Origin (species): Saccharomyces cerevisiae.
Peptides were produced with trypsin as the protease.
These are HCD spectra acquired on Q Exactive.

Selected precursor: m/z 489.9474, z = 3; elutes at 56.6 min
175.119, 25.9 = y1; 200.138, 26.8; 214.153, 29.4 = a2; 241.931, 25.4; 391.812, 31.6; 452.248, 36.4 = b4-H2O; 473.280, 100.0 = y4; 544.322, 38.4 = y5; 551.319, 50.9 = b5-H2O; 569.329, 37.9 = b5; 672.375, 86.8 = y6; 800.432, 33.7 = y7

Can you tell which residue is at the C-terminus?
That is arginine (R).

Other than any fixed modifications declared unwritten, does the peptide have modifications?
No, nothing to report.

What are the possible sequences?
QILDVVQQAANLR, firm, 99%

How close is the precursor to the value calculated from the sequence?
Error in ppm: -0.1 (calculated m/z 489.9475).

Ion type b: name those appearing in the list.
b5.